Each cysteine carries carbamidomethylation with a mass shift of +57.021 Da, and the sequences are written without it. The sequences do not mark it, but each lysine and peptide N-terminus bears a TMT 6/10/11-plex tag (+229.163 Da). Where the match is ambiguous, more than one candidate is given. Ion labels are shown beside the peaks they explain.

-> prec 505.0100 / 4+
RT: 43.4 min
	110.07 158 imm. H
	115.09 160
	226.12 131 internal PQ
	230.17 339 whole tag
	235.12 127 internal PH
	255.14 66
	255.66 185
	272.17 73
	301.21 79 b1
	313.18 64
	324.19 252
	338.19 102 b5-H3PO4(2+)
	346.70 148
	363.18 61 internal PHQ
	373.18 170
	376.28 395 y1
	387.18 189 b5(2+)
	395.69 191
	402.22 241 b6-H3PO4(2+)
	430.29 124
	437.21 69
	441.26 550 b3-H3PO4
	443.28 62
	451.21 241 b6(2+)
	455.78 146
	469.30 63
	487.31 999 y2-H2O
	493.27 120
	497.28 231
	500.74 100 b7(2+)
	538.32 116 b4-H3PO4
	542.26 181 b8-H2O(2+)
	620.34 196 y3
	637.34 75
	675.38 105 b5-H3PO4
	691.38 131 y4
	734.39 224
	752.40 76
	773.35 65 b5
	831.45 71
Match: AAS[Phospho]PHQVTPQADEK - 99%
Elemental formula: C78[13C]8H140N21[15N]2O30P
Calculated monoisotopic mass: 2016.0083 Da
Precursor mass error: +1.3 ppm
Cleavages seen: 7 of 13
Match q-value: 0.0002
Organism: Homo sapiens
Precursor neutral mass: 2016.011 Da
Residues whose order the peaks leave open: A2-H5, T8-Q10, D12-E13

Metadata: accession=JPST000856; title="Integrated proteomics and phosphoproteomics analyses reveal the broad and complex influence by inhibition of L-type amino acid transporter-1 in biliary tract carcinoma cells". Sampled organism(s): Homo sapiens. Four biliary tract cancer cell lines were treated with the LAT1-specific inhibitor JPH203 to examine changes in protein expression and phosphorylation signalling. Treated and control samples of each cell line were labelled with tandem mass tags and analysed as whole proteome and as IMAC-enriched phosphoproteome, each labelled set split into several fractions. The peptides come from proteins digested with trypsin. The instrument used was Q Exactive.